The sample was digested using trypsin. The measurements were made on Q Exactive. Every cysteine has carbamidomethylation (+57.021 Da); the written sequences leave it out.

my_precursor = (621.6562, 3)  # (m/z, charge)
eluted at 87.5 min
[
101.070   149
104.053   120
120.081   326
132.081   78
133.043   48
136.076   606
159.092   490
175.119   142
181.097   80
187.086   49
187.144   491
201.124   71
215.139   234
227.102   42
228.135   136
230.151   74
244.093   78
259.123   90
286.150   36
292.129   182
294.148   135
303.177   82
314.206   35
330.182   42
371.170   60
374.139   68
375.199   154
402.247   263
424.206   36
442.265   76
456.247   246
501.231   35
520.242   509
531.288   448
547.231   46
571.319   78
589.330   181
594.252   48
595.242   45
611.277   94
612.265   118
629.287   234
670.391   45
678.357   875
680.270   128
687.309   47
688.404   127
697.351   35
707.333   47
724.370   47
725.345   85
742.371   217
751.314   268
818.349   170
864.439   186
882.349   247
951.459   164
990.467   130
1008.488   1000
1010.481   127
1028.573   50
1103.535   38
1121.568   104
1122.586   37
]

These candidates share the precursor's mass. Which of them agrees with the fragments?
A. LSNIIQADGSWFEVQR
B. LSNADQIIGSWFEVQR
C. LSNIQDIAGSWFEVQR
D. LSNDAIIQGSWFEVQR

B fits best. Looking at matched b and y ions, we get 9 for A, 13 for B, 9 for C and 10 for D.

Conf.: strong, 90%
Fragment annotation:
ion	m/z
y1	175.12
y2	303.18
y3	402.25
y4	531.29
y5	678.36
y6	864.44
y7	951.46
y8	1008.49
y9	1121.57
b2	201.12
b5	501.23
b6	629.29
b7	742.37
y2-17	286.15
y6-17^2+	424.21
b6-18	611.28
b6-17	612.27
b7-18	724.37
b7-17	725.35
int(VQ)	228.14
int(DQ)	244.09
immonium Q	101.07
immonium F	120.08
immonium W	159.09
Further peaks fit a co-eluting peptide: TLVQFVYQMACPEM(ox)K (3+), giving b2 215.14, y2 294.15, b3 314.21, b4 442.27, y4 520.24, b5 589.33, y5 680.27, b6 688.40, y6 751.31, y7 882.35